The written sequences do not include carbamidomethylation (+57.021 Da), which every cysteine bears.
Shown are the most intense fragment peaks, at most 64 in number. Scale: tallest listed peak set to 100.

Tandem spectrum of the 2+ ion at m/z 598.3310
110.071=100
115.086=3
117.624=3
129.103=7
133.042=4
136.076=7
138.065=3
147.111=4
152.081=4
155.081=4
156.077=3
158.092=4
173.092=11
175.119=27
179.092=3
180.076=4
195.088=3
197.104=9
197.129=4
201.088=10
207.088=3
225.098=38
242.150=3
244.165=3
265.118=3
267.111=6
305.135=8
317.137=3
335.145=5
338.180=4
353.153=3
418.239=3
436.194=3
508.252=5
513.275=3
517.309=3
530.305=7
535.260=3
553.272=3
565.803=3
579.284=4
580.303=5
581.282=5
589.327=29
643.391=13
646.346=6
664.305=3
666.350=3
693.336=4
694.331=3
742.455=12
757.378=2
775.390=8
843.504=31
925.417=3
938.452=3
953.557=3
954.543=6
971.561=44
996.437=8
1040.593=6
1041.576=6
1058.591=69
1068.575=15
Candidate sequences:
1) HSQTVLNQLR, 99%
Elemental formula: C50H86N18O16; Mass error: +0.4 ppm; Cleavages seen: 7 of 9; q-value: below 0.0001; From protein: Epidermal growth factor receptor kinase substrate 8-like protein 2 (EPS8L2, G5E5T1); Protein positions: 260-269; Measured neutral mass: 1194.647 Da; Order not shown by the fragments: N7-L9
Identified fragments:
110.071=100 Imm-H
115.086=3 ?
117.624=3 ?
129.103=7 ?
133.042=4 ?
136.076=7 ?
138.065=3 ?
147.111=4 ?
152.081=4 ?
155.081=4 ?
156.077=3 ?
158.092=4 y1-NH3
173.092=11 ?
175.119=27 y1
179.092=3 ?
180.076=4 ?
195.088=3 ?
197.104=9 a2
197.129=4 ?
201.088=10 ?
207.088=3 b2-H2O
225.098=38 b2
242.150=3 internal-QL
244.165=3 ?
265.118=3 ?
267.111=6 ?
305.135=8 ?
317.137=3 ?
335.145=5 b3-H2O
338.180=4 ?
353.153=3 b3
418.239=3 ?
436.194=3 b4-H2O
508.252=5 ?
513.275=3 y4-NH3
517.309=3 ?
530.305=7 y4
535.260=3 b5-H2O
553.272=3 b5
565.803=3 ?
579.284=4 ?
580.303=5 ?
581.282=5 ?
589.327=29 parent-H2O++
643.391=13 y5
646.346=6 ?
664.305=3 ?
666.350=3 b6
693.336=4 ?
694.331=3 ?
742.455=12 y6
757.378=2 ?
775.390=8 ?
843.504=31 y7
925.417=3 ?
938.452=3 ?
953.557=3 y8-H2O
954.543=6 y8-NH3
971.561=44 y8
996.437=8 ?
1040.593=6 y9-H2O
1041.576=6 y9-NH3
1058.591=69 y9
1068.575=15 ?

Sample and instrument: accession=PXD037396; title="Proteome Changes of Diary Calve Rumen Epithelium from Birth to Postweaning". Sample organism: Bos taurus. The sample: strain: Holstein; material: rumen epithelium. Protein cleavage by trypsin. The spectra come from Q Exactive HF, and fragmentation was by HCD.